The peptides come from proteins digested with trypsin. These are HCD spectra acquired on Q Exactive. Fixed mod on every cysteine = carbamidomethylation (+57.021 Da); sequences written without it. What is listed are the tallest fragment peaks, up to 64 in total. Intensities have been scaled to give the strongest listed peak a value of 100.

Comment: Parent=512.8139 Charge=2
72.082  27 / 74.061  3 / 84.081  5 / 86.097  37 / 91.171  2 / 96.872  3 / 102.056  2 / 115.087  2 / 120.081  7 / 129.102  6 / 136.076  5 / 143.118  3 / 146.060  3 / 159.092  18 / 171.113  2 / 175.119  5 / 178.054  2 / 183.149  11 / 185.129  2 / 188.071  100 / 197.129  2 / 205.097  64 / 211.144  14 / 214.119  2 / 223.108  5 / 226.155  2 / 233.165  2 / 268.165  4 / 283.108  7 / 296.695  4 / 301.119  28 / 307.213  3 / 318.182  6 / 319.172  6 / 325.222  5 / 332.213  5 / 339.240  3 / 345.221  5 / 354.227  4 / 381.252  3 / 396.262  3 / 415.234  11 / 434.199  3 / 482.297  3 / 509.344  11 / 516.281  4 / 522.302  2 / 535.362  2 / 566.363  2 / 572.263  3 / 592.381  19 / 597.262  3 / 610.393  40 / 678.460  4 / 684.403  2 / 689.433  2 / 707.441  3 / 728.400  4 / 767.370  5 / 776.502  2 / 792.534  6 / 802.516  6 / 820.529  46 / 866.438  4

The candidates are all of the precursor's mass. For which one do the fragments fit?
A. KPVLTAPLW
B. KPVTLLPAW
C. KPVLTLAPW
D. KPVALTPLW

Final answer: D, KPVALTPLW. b and y ions matched to peaks: 9 for A, 4 for B, 4 for C and 12 for D.

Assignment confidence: 0.99
Peak assignments:
* 72.082 = V immonium
* 74.061 = T immonium
* 84.081 = K-17 immonium
* 86.097 = L/I immonium
* 143.118 = int. VA-28
* 159.092 = W immonium
* 171.113 = int. VA
* 183.149 = int. PL-28
* 185.129 = int. AL
* 197.129 = int. PV
* 205.097 = y1
* 211.144 = int. PL
* 226.155 = b2
* 268.165 = int. PVA
* 296.695 = b6-18^2
* 307.213 = b3-18
* 318.182 = y2
* 325.222 = b3
* 345.221 = b7-18^2
* 354.227 = b7^2
* 381.252 = int. PVAL
* 396.262 = b4
* 415.234 = y3
* 482.297 = int. PVALT
* 509.344 = b5
* 516.281 = y4
* 592.381 = b6-18
* 610.393 = b6
* 689.433 = b7-18
* 707.441 = b7
* 792.534 = a8
* 802.516 = b8-18
* 820.529 = b8